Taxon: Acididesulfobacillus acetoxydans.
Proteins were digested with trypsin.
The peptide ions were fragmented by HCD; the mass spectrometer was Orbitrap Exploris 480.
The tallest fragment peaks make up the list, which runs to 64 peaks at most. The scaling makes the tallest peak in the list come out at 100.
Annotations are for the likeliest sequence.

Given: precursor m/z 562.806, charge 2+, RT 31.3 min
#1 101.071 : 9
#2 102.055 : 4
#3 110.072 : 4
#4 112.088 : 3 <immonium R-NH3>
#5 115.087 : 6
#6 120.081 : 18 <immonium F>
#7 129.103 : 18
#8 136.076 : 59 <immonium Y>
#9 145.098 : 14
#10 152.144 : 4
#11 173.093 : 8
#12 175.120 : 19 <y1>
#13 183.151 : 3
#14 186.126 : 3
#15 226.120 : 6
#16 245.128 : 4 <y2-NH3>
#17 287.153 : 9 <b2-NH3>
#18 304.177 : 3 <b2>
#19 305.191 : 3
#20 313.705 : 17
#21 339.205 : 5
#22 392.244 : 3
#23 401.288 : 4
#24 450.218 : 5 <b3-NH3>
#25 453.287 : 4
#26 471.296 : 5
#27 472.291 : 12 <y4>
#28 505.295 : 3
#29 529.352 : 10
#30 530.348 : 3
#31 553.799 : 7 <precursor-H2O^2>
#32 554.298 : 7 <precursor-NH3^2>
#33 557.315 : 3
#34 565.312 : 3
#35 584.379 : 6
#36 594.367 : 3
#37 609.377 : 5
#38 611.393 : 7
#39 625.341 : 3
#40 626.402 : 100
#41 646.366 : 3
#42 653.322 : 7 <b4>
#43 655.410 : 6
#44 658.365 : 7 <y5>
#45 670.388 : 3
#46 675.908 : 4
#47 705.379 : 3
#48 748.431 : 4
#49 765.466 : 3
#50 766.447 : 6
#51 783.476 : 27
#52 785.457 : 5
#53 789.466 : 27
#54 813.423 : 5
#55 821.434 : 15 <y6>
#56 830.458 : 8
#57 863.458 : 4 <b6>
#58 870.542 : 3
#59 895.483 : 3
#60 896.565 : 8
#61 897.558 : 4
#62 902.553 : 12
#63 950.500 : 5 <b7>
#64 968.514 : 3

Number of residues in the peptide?
8 residues.

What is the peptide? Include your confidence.
#1 FRYWPLSR	very high

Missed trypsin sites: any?
1 found, after R2.

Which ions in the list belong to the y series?
y1, y4, y5 and y6.